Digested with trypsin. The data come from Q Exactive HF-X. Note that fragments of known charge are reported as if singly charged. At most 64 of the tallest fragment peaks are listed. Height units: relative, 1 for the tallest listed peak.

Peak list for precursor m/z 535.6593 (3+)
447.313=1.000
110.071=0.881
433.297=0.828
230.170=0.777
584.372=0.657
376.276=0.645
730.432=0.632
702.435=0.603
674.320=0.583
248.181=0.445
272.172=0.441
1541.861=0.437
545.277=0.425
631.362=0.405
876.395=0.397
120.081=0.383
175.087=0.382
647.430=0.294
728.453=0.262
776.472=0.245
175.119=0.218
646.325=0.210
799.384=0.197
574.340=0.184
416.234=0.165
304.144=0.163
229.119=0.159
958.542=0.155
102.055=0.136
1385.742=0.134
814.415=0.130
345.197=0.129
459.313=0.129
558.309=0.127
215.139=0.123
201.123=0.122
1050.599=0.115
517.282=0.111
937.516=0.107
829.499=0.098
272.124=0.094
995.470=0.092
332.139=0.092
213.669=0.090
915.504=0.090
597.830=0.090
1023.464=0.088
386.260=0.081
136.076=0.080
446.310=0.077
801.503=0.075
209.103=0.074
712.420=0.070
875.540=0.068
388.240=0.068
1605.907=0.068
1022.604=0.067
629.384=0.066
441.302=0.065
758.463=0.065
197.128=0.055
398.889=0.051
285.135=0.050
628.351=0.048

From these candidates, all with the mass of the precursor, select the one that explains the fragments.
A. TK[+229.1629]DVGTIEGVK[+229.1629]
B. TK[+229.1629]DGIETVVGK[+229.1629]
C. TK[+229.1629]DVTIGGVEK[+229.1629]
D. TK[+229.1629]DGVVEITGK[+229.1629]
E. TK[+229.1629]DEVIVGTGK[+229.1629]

Choice D, TK[+229.1629]DGVVEITGK[+229.1629]. b and y ions matched in the spectrum: 5 for A, 5 for B, 3 for C, 11 for D and 4 for E.

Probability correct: 99%
Annotated peaks: 102.055 (imm. E), 230.170 (whole tag), 272.124 (internal DGV), 376.276 (y1), 433.297 (y2), 441.302 (b2-H2O), 459.313 (b2), 574.340 (b3), 629.384 (internal K[+229.1629]DGV), 631.362 (b4), 647.430 (y4), 702.435 (a5), 712.420 (b5-H2O), 730.432 (b5), 758.463 (y5-H2O), 776.472 (y5), 801.503 (a6), 829.499 (b6), 875.540 (y6), 958.542 (b7)